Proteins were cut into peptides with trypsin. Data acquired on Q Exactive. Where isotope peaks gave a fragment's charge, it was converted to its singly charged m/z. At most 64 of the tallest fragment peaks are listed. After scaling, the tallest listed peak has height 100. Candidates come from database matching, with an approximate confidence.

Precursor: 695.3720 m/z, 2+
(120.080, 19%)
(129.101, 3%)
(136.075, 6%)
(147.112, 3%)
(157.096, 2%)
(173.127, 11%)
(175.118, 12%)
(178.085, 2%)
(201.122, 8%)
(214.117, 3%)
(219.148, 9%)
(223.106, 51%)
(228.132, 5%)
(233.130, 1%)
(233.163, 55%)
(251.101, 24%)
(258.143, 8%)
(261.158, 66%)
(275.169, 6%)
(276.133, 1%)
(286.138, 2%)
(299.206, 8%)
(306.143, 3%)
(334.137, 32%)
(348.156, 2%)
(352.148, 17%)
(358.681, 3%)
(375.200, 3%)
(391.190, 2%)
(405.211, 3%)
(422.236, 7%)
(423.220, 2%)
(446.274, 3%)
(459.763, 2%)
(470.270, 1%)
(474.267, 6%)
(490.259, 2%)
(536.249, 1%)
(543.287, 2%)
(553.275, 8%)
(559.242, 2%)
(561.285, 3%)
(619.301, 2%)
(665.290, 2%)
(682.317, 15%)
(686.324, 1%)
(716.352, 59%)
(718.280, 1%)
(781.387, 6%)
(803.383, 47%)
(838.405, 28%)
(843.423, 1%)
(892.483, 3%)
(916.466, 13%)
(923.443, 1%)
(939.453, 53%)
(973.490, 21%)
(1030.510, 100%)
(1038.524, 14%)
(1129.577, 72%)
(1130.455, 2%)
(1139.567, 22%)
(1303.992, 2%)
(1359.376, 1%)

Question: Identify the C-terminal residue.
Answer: Arginine (R).

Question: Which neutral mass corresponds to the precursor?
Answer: That works out to 1388.729 Da: (m/z − 1.00728) × 2.

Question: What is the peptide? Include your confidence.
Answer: IFVGGLSPEVTDR
Estimated probability: 99%

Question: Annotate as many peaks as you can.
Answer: y10 = 1030.51; y11 = 1129.58; b2 = 261.16; y6 = 716.35; a2 = 233.16; y7 = 803.38; y9 = 973.49; imm. F = 120.08; y8 = 916.47; y1 = 175.12; internal LS-CO = 173.13; internal LS = 201.12; internal GLS = 258.14; b5 = 474.27; internal GGL = 228.13; internal VG-CO = 129.10; internal VGG = 214.12; y6++ = 358.68; a5 = 446.27; internal VG = 157.10; y5 = 619.30; y3 = 391.19; y4 = 490.26

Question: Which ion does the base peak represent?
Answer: At m/z 1030.510: y10, corresponding to the last 10 residues (GGLSPEVTDR), charge 1+.

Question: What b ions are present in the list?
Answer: b2 and b5.